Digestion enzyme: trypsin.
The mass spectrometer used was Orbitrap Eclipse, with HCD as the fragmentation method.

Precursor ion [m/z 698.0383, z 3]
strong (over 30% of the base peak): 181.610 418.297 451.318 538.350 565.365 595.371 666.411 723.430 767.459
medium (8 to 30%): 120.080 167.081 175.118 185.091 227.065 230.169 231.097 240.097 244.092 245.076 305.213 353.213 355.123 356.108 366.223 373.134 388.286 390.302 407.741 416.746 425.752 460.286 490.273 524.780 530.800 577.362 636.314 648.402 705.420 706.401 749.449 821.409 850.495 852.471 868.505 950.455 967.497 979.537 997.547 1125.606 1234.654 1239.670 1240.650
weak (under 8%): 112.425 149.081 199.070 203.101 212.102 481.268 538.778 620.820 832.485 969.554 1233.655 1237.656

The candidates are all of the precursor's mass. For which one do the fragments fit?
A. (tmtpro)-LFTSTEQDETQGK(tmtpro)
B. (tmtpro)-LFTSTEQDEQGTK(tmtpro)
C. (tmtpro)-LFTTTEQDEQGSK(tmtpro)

Answer: C

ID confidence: almost certain, 99%
Peak labels: imm F = 120.080, TT-H2O internal = 185.091, TT internal = 203.101, DE-H2O internal = 227.065, TE internal = 231.097, QD internal = 244.092, DE internal = 245.076, tag ion = 305.213, y(4)-H2O²⁺ = 353.213, EQD-H2O internal = 355.123, EQD internal = 373.134, a(1) = 390.302, b(1) = 418.297, y(1) = 451.318, y(2) = 538.350, b(2) = 565.365, y(3)-H2O = 577.362, y(3) = 595.371, b(3)-H2O = 648.402, b(3) = 666.411, y(4)-H2O = 705.420, y(4)-NH3 = 706.401, y(4) = 723.430, b(4)-H2O = 749.449, b(4) = 767.459, b(5)-H2O = 850.495, y(5) = 852.471, b(5) = 868.505, y(6) = 967.497, a(6) = 969.554, b(6)-H2O = 979.537, b(6) = 997.547, b(7) = 1125.606